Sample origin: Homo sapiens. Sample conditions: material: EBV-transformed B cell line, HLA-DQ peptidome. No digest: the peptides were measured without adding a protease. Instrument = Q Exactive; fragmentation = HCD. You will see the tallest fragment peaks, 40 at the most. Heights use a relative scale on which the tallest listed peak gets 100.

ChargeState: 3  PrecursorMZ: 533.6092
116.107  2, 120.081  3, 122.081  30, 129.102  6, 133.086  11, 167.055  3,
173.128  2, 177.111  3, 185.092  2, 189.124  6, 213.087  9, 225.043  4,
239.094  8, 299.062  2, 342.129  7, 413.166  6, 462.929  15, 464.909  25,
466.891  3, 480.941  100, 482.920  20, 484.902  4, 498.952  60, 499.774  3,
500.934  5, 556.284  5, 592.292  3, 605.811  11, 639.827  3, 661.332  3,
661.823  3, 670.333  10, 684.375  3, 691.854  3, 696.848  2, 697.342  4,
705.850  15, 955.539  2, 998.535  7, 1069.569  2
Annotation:
y2 +VA: 189.124
b5: 556.284
b6 +K: 684.375
b9 +SIN: 998.535
b9^2+: 499.774
b11^2+ +PD: 605.811
b12^2+ +E: 670.333
b13^2+ +A: 705.850
b12-H2O^2+: 661.332
b12-NH3^2+: 661.823
b13-H2O^2+: 696.848
b13-NH3^2+: 697.342
Best match: GRDLNKSINPDEAVA
Estimated confidence: probable, 90%
Modifications: none
Formula: C66H111N21O25
Monoisotopic mass: 1597.8060 Da
Intensity explained: 17%
Precursor neutral mass: 1597.806 Da